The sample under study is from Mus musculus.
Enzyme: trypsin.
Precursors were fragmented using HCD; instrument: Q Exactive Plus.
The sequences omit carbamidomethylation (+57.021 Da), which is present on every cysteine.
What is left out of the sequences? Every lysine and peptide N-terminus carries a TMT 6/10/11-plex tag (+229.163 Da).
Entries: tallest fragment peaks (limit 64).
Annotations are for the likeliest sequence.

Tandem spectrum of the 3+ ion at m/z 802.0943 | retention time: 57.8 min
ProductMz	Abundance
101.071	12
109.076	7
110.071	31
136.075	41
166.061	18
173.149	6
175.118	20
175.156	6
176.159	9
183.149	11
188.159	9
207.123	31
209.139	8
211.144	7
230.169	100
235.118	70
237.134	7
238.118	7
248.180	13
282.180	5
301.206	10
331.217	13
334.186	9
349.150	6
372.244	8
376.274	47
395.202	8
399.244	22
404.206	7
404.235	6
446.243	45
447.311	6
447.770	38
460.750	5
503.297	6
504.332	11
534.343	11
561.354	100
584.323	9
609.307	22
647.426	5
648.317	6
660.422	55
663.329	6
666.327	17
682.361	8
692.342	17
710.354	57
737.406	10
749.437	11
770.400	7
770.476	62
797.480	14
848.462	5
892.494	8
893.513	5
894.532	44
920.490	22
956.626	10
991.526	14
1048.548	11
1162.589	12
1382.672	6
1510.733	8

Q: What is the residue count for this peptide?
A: Peptide length = 18 residues.

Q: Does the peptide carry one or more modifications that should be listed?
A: The answer is no.

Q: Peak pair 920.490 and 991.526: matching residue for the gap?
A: The distance between the peaks is 71.036, which fits the residue mass of alanine (A), 71.037.

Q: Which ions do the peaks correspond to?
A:
| m/z | ion |
|---|---|
| 376.274 | y1 +K |
| 504.332 | y2 +Q |
| 561.354 | y3 +G |
| 660.422 | y4 +V |
| 797.480 | y5 +H |
| 399.244 | y5^2+ |
| 894.532 | y6 +P |
| 447.770 | y6^2+ |
| 331.217 | b1 +T |
| 446.243 | b2 +D |
| 609.307 | b3 +Y |
| 710.354 | b4 +T |
| 920.490 | b6 +PL |
| 991.526 | b7 +A |
| 1048.548 | b8 +G |
| 1162.589 | b9 +N |
| 1382.672 | b11 +YG |
| 1510.733 | b12 +Q |
| 692.342 | b4-18 |
| 682.361 | a4 |
| 892.494 | a6 |
| 183.149 | internal PL-28 |
| 207.123 | internal PH-28 |
| 209.139 | internal HV-28 |
| 211.144 | internal PL |
| 235.118 | internal PH |
| 237.134 | internal HV |
| 282.180 | internal PLA |
| 334.186 | internal PHV |
| 349.150 | internal YGQ |
| 101.071 | imm Q |
| 110.071 | imm H |
| 136.075 | imm Y |
| 230.169 | cleaved tag |

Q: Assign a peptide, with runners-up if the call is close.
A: TDYTPLAGNYGQPHVGQK
ID confidence: near certain, 99%
Not ruled out: none found

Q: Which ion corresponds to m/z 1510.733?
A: At m/z 1510.733: b12, corresponding to the first 12 residues (TDYTPLAGNYGQ), charge 1+.

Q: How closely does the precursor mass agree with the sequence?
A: From the calculated m/z, 802.0936, an error of +0.9 ppm follows.

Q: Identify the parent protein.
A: Transcription regulator protein BACH2 (Bach2, P97303), residues 382 to 399.

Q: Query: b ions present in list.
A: b1, b2, b3, b4, b6, b7, b8, b9, b11 and b12.